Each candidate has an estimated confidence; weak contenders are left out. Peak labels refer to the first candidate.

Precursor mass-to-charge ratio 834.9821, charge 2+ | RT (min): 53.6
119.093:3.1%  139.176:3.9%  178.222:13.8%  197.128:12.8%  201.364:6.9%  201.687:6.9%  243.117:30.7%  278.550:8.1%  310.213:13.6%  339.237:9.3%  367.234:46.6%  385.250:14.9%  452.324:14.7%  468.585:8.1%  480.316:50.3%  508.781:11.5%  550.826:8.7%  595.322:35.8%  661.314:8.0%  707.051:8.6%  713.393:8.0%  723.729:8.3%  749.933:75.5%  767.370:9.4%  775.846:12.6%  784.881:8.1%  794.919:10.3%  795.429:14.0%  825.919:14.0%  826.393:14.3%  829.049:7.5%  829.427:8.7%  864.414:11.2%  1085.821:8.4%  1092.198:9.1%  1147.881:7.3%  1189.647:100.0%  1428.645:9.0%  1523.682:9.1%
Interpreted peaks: 385.250 (y3 +PIR); 1189.647 (y10); 595.322 (y10++); 749.933 (y13++ +PVI); 367.234 (b4); 480.316 (b5 +I); 339.237 (a4); 452.324 (a5); 197.128 (internal PV); 310.213 (internal LPV)
Interpretation: GLPVIPC[Carbamidomethyl]PSHIIPIR
Match confidence: good
PTMs: carbamidomethylation on C7
Calculated mass: 1667.9545 Da
Error: -2.9 ppm
Bonds covered: 4 of 14
Precursor neutral mass: 1667.950 Da
Stretches of unproven order: G1-L2, P3-V4, P6-I12, P13-R15

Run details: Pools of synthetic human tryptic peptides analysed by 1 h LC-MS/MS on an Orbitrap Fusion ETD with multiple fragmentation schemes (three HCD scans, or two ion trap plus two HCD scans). Experimental condition: run type: standard. Fragmentation | HCD. Source: synthetic peptides.